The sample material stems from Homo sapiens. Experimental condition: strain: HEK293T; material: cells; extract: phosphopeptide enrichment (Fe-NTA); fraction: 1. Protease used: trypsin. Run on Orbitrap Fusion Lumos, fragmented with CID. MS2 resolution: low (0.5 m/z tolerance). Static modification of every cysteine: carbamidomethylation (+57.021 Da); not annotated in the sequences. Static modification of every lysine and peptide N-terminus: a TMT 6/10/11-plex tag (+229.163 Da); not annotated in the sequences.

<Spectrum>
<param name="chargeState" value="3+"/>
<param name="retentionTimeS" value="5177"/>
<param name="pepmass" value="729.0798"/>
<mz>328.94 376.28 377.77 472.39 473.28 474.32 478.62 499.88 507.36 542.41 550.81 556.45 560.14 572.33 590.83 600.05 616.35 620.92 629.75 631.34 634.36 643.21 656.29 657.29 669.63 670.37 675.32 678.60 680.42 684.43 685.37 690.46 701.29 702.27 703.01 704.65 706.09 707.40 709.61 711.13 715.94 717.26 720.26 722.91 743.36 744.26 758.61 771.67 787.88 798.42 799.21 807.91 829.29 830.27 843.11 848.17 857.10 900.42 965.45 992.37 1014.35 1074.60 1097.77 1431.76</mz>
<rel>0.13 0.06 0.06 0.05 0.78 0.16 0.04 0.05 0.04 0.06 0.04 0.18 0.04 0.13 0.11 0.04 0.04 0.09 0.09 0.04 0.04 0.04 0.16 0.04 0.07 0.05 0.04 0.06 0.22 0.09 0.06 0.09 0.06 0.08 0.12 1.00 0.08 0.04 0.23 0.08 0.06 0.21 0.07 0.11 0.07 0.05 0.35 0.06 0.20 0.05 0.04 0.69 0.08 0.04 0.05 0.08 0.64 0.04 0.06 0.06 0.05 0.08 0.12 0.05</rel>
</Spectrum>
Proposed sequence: KS(+79.97)PFLSSAEGAVPK 0.99
Monoisotopic mass: 2184.2164 Da; Error: +0.5 ppm; Bond coverage: 8 of 13; Protein's organism: Homo sapiens; Observed mass: 2184.218 Da
Ions assigned:
ion	m/z
y1 +K	376.28
y2 +P	473.28
y3 +V	572.33
y6 +EGA	829.29
y9 +SSA	1074.60
y12 +PFL	1431.76
b4++	499.88
b5++ +L	556.45
b9++	743.36
b12++ +GAV	857.10
b2-H3PO4	656.29
b2-H3PO4++	328.94
b5-H3PO4++	507.36
b6-H3PO4++	550.81
b7-H2O++	634.36
b8-H3PO4++	629.75
b10-H3PO4++	722.91
b11-H3PO4++	758.61
b11-H2O++	798.42
b12-H3PO4++ or b11++	807.91
y2 isotope	474.32
b2-H3PO4 isotope	657.29
y6 isotope	830.27